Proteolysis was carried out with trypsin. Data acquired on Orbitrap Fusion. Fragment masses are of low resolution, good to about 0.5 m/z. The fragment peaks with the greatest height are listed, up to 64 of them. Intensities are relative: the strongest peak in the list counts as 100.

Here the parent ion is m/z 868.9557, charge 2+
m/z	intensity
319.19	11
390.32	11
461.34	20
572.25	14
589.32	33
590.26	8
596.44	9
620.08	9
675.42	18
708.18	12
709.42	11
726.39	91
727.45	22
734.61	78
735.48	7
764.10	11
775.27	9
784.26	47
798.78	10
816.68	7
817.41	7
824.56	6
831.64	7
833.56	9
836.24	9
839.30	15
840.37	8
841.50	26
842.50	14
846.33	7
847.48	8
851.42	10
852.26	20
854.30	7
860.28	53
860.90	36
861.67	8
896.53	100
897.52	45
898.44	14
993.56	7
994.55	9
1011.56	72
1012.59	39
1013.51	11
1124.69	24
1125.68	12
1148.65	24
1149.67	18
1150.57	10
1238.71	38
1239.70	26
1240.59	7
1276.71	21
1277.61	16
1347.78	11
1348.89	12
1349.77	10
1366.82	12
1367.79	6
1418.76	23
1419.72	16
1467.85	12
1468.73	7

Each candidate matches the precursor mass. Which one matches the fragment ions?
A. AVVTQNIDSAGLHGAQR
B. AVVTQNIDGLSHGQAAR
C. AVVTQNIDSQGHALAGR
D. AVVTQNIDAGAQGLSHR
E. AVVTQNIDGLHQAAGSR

Candidate E, AVVTQNIDGLHQAAGSR. Match counts for b and y ions: 12 for A, 14 for B, 12 for C, 12 for D and 23 for E.

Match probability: 99%
Fragment matches: 319.19 (y3), 390.32 (y4), 461.34 (y5), 572.25 (y6-NH3), 589.32 (y6), 590.26 (y6 isotope), 596.44 (b6-NH3), 620.08 (y12 2+), 726.39 (y7), 727.45 (y7 isotope), 734.61 (y14 2+), 784.26 (y15 2+), 833.56 (y16 2+), 841.50 (b8), 842.50 (b8 isotope), 860.28 (precursor-H2O 2+), 860.90 (precursor-NH3 2+), 896.53 (y9), 897.52 (y9 isotope), 994.55 (b10-NH3 or y10-NH3), 1011.56 (y10), 1012.59 (y10 isotope), 1124.69 (y11), 1125.68 (y11 isotope), 1148.65 (b11), 1149.67 (b11 isotope), 1238.71 (y12), 1239.70 (y12 isotope), 1276.71 (b12), 1277.61 (b12 isotope), 1347.78 (b13), 1366.82 (y13), 1367.79 (y13 isotope), 1418.76 (b14), 1419.72 (b14 isotope), 1467.85 (y14), 1468.73 (y14 isotope)